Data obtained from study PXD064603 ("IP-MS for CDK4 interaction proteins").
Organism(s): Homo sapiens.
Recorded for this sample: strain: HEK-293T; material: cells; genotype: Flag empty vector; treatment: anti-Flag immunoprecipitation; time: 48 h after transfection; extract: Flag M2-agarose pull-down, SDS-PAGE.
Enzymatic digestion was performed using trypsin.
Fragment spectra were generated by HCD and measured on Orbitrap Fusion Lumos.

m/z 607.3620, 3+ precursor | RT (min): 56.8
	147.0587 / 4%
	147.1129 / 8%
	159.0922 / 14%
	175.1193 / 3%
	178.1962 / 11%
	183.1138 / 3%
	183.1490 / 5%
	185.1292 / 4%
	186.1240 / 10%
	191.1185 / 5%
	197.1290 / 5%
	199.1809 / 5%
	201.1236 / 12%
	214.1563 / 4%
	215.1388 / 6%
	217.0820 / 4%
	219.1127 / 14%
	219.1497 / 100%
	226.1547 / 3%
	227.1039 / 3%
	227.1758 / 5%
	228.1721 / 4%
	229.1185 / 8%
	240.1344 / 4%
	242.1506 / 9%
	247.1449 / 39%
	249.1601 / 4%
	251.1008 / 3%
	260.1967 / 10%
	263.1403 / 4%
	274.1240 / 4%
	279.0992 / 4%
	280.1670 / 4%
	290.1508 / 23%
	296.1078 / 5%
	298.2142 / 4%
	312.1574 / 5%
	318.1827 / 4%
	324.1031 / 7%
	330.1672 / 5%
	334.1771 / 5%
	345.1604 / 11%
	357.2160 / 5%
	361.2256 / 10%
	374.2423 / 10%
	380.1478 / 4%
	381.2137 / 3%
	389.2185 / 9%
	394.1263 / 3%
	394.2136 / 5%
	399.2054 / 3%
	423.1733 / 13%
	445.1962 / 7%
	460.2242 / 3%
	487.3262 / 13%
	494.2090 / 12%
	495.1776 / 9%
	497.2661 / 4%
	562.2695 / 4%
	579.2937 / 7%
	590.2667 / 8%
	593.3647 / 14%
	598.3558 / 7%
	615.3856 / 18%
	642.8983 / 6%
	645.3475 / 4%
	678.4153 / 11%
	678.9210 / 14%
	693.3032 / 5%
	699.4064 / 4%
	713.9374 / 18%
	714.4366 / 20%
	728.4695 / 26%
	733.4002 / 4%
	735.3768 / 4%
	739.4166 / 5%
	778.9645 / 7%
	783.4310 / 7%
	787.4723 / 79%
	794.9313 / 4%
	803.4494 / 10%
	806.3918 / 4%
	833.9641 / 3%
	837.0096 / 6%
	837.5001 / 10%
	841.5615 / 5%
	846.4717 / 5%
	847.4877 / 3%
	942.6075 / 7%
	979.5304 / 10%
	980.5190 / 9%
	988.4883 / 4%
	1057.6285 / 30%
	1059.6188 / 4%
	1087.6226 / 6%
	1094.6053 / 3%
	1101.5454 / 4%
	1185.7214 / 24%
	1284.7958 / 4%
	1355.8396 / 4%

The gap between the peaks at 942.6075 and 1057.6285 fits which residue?
The difference is 115.0210, which corresponds to aspartate (D), residue mass 115.0269.

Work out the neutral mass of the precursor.
1819.064 Da, obtained as 3 × (m/z − 1.00728).

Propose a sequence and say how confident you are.
  FVFAAVKDTILQLNLK: high

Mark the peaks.
147.1129 [y1+] | 191.1185 [internal FA-CO] | 197.1290 [internal TI-H2O] | 199.1809 [internal IL-CO] | 214.1563 [internal LQ-CO] | 215.1388 [internal TI] | 217.0820 [internal DT] | 219.1127 [internal FA] | 219.1497 [a2+] | 227.1758 [internal IL] | 228.1721 [internal VK] | 242.1506 [internal LQ] | 247.1449 [b2+] | 260.1967 [y2+] | 290.1508 [internal FAA] | 312.1574 [internal DTI-H2O] | 318.1827 [internal VFA] | 330.1672 [internal DTI] | 357.2160 [y3-NH3+] | 374.2423 [y3+] | 389.2185 [internal VFAA] | 394.2136 [b3+] | 487.3262 [y4+] | 593.3647 [y10++] | 598.3558 [y5-NH3+] | 615.3856 [y5+] | 642.8983 [y11++] | 678.4153 [y12++] | 678.9210 [y12++ iso1] | 713.9374 [y13++] | 714.4366 [y13++ iso1] | 728.4695 [y6+] | 778.9645 [y14-NH3++] | 787.4723 [y14++] | 837.0096 [y15++] | 837.5001 [b15++] | 841.5615 [y7+] | 942.6075 [y8+] | 979.5304 [b9+] | 1057.6285 [y9+] | 1185.7214 [y10+] | 1284.7958 [y11+] | 1355.8396 [y12+]

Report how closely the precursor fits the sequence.
m/z (calc) = 607.3609; error = +1.9 ppm.